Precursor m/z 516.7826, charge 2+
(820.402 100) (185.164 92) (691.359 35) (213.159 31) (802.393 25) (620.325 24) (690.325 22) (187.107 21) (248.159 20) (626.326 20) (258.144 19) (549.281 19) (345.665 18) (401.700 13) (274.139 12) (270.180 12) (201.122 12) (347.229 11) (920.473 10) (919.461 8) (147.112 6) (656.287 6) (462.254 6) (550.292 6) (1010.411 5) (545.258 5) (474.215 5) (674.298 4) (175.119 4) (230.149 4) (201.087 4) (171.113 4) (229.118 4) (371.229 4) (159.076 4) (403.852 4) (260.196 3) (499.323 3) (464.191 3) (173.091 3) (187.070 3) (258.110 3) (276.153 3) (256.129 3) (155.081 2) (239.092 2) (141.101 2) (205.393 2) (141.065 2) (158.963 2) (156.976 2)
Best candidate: LVEAASK[Carboxymethyl]EK (likely)
Fragment annotation: 147.112 is y1; 276.153 is y2; 462.254 is y3; 549.281 is y4; 620.325 is y5; 691.359 is y6; 820.402 is y7; 919.461 is y8; 213.159 is b2; 258.144 is y2-H2O; 802.393 is y7-H2O; 401.700 is y7-H2O++; 185.164 is a2; 141.065 is AS-H2O internal; 159.076 is AS internal; 173.091 is EA-CO internal; 201.087 is EA internal; 201.122 is VE-CO internal; 229.118 is VE internal; 256.129 is SK[Carboxymethyl]-H2O internal; 274.139 is SK[Carboxymethyl] internal; 474.215 is ASK[Carboxymethyl]E internal

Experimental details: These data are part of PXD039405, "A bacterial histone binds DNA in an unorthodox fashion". Experimental condition: organism: Bdellovibrio bacteriovorus; material: cells; extract: whole cell extract; method: Q Exactive, HCD, 120 min gradient. Protease used: trypsin. Note that fragmentation was by HCD.